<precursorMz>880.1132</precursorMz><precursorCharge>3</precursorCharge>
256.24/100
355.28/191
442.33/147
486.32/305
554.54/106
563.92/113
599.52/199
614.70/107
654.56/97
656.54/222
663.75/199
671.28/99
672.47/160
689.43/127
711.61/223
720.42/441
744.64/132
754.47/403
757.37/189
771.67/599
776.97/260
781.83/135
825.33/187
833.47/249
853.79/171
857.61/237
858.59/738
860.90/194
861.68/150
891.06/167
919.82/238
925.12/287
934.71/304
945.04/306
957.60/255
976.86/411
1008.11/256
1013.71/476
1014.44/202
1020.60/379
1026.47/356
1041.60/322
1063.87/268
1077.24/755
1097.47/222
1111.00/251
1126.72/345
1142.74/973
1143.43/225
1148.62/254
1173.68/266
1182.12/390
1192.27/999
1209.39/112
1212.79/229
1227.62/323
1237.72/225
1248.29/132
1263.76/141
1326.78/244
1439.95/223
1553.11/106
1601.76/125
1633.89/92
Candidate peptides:
1. IENQEGIDNIAEILEVSDGLMVAR[+10.0083] (confidence 99%)
PTMs: a heavy SILAC label on R24; Elemental formula: C105[13C]6H186N26[15N]4O41S; Error: -0.7 ppm; Share of listed intensity explained: 50%; Bond coverage: 14 of 23; Species: Staphylococcus aureus; Neutral mass: 2637.318 Da; Order not shown by the fragments: I1-G6, I7-I10, A11-E12
What each peak is:
mz,ion
256.24,y2
355.28,y3
486.32,y4
599.52,y5
656.54,y6
771.67,y7
858.59,y8
957.60,y9
757.37,y14^2
671.28,b6
1126.72,b10
1326.78,b12
1439.95,b13
720.42,b13^2
1553.11,b14
776.97,b14^2
891.06,b16^2
934.71,b17^2
1020.60,b19^2
1077.24,b20^2
1142.74,b21^2
1192.27,b22^2
1227.62,b23^2
711.61,b13-18^2

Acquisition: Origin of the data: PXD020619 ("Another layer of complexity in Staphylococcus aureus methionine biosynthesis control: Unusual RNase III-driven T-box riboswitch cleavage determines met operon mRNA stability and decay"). Source species: Staphylococcus aureus subsp. aureus str. Newman. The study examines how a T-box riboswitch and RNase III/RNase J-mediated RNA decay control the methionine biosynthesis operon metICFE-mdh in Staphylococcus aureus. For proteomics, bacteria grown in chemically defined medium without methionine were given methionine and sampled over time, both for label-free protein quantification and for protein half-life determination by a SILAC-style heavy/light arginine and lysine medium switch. Recorded for this sample: strain: Newman; material: cells; medium: chemically defined medium without methionine; treatment: methionine addition after methionine deprivation; dose: 10 mM methionine. Cleaved with trypsin. Fragment masses are of low resolution, good to about 0.5 m/z.